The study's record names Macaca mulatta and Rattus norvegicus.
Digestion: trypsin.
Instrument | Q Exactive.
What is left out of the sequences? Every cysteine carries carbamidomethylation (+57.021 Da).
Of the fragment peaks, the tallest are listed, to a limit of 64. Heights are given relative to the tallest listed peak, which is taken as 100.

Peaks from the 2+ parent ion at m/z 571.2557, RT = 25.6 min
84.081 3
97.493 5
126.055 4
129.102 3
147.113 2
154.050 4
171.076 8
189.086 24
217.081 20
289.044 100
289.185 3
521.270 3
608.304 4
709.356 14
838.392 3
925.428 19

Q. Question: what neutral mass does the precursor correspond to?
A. 1140.497 Da, which is the difference m/z − 1.00728 multiplied by 2.

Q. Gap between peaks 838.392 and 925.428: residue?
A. Difference 87.036, in line with serine (S) (residue mass 87.032).

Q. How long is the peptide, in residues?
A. 11 residues long.

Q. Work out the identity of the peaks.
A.
84.081  K-NH3 immonium
129.102  y1-H2O
147.113  y1
189.086  a2
217.081  b2
289.185  y3
521.270  y5
608.304  y6
709.356  y7
838.392  y8
925.428  y9

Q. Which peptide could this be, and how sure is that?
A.
1. SESETSTMAAK (99%)

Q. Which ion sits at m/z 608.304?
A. m/z 608.304 is y6: the last 6 residues (STMAAK), charge 1+.

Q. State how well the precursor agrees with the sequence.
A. Calc. m/z 571.2557, error 0.0 ppm.

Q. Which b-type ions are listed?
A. b2.